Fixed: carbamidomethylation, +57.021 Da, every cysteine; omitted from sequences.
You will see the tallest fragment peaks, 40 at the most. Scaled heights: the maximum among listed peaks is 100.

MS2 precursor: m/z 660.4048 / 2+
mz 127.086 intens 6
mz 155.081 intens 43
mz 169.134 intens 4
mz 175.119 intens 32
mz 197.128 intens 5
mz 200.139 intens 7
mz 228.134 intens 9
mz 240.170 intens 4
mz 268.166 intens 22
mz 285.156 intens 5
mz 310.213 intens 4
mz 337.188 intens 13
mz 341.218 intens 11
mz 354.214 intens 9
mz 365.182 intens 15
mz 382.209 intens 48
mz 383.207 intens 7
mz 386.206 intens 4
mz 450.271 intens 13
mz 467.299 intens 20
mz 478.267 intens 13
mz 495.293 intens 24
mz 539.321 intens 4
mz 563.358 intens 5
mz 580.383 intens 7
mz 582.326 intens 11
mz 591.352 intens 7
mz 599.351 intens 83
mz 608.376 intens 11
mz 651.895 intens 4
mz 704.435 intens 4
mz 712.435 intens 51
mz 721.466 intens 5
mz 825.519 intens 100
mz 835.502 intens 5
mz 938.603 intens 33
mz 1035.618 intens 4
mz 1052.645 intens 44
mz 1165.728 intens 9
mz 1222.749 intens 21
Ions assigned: y1+ +R 175.119, y5+ 599.351, y6+ +I 712.435, y7+ +L 825.519, y8+ +I 938.603, y9+ +N 1052.645, y10+ +L 1165.728, y11+ +G 1222.749, b2+ +PG 155.081, b3+ +L 268.166, b4+ +N 382.209, b5+ +I 495.293, b6+ +L 608.376, b7+ +I 721.466, y3-NH3+ 386.206, y5-NH3+ 582.326, y9-NH3+ 1035.618, b4-NH3+ 365.182, b5-NH3+ 478.267, b6-NH3+ 591.352, b7-NH3+ 704.435, a2+ 127.086, a3+ 240.170, a4+ 354.214, a5+ 467.299, a6+ 580.383, p-NH3++ 651.895, PV-CO internal 169.134, PV internal 197.128, LN-CO internal 200.139, LN internal 228.134, GLN internal 285.156, IPV internal 310.213, LNI internal 341.218
Top candidate: PGLNILIPVLDR, confident, 99%
Elemental formula: C61H106N16O16
Monoisotopic mass: 1318.7973 Da
Mass error: -1.7 ppm
Share of listed intensity explained: 94%
Bonds covered: 8 of 11
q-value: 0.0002
Taxon: Homo sapiens
Observed mass: 1318.795 Da
Peptide ends: one end was not made by the enzyme
Order not shown by the fragments: P8-D11

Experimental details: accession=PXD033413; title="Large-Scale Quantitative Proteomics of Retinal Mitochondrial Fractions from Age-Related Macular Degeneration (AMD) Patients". Species: Homo sapiens. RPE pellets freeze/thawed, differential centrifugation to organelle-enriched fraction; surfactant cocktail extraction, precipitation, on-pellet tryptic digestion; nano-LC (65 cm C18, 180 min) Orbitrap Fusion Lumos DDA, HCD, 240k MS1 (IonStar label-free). Proteins were cut into peptides with trypsin. Instrument | Orbitrap Fusion Lumos.